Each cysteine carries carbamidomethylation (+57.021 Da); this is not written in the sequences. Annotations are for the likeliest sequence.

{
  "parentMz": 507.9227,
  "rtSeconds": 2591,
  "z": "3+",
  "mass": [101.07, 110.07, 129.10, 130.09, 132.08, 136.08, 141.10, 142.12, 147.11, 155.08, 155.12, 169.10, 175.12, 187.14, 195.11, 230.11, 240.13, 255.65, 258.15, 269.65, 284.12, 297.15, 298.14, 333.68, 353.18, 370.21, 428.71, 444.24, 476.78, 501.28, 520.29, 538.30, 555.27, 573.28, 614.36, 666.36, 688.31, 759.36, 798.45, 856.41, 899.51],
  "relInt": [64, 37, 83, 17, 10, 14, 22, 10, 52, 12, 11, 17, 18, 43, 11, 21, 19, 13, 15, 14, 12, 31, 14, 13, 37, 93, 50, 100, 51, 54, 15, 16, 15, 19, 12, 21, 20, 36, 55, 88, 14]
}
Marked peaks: 147.11 y1+ +K, 444.24 y4+ +PAE, 573.28 y5+ +E, 688.31 y6+ +D, 759.36 y7+ +A, 856.41 y8+ +P, 428.71 y8++, 370.21 b3+ +(ac)-KAQ, 538.30 b5+ +PA, 269.65 b5++, 666.36 b6+ +Q, 333.68 b6++, 129.10 y1-H2O+, 130.09 y1-NH3+, 258.15 y2-H2O+, 555.27 y5-H2O+, 353.18 b3-NH3+, 520.29 b5-H2O+, 141.10 PA-CO internal, 169.10 PA internal, 284.12 PAD internal, 297.15 AQP internal, 298.14 EPA internal, 101.07 imm(Q)
Top candidate: (ac)-KAQPAQPADEPAEK (80%)
Neutral mass: 1520.746 Da

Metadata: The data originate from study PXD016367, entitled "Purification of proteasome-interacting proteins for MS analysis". The sample material stems from Homo sapiens. Recorded for this sample: strain: HCT116; material: cells; genotype: PSMD6-EGFP-3xFLAG knock-in (homozygous); treatment: formaldehyde cross-linking 0.2%; extract: anti-FLAG pull-down, FLAG peptide elution. The peptides result from digestion with trypsin. Instrument = Q Exactive; fragmentation = HCD.